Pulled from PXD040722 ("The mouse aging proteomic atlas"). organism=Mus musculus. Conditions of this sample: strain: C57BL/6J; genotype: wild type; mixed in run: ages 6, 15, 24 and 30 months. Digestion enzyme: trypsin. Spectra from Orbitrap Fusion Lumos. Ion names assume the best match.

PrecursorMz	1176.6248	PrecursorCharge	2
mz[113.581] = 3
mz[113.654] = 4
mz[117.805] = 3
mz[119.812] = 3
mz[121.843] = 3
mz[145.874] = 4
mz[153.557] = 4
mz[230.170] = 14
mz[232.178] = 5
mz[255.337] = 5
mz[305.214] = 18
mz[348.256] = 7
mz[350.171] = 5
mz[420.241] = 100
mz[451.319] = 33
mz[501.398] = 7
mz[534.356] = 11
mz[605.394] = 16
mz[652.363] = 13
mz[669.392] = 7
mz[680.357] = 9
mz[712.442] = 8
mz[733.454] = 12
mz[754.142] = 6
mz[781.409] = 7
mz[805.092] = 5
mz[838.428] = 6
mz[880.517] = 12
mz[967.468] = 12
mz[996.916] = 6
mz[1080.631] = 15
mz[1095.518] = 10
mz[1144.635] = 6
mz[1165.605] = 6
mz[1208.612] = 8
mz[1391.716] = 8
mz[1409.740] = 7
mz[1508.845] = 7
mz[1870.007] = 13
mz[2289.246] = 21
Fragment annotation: intact tag at 305.21 | b1 at 420.24 | y1 at 451.32 | y2-CH4SO at 534.36 | y3-CH4SO at 605.39 | a3 at 652.36 | y3 at 669.39 | b3 at 680.36 | y4-CH4SO at 733.45 | b4 at 781.41 | b5 at 838.43 | y5-CH4SO at 880.52 | b6 at 967.47 | y7-CH4SO at 1080.63 | b7 at 1095.52 | y7 at 1144.64 | b8 at 1208.61
Candidate: [TMTpro]-DPYTGEQISLFQAM[Oxidation]K[TMTpro]
Estimated confidence: 0.99
Calculated monoisotopic mass: 2351.2328 Da
Error: +0.9 ppm
Bonds covered: 9 of 14
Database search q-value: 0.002
From protein: Plectin (Plec, Q9QXS1)
Location: 2923-2937
Precursor neutral mass: 2351.235 Da
Stretches of unproven order: P2-Y3, S9-Q12, A13-M14